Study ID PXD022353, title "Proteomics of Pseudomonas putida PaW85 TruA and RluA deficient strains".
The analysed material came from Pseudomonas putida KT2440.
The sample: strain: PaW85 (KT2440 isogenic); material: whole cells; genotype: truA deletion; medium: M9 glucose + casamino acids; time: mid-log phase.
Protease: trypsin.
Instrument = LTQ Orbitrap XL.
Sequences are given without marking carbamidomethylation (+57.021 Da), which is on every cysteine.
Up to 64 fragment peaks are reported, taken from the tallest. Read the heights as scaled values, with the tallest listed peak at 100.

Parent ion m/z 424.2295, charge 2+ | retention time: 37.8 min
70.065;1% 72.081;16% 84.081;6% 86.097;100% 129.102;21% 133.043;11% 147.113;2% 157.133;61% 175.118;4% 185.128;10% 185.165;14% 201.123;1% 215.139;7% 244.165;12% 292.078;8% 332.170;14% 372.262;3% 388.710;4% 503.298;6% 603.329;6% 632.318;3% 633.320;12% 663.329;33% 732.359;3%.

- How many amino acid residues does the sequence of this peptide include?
  A total of 7 residues.

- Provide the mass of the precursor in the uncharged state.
  846.444 Da, found by subtracting 1.00728 from the m/z and multiplying the difference by 2.

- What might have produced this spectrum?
  ALCMKPK
Certainty: 99%

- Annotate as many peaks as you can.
  70.065 -> immonium P, 84.081 -> immonium K-NH3, 86.097 -> immonium L/I, 129.102 -> y1-H2O, 133.043 -> immonium C(cam), 147.113 -> y1, 157.133 -> a2, 185.128 -> b2, 244.165 -> y2, 292.078 -> internal CM, 332.170 -> y5^2+, 372.262 -> y3, 388.710 -> y6^2+, 503.298 -> y4, 663.329 -> y5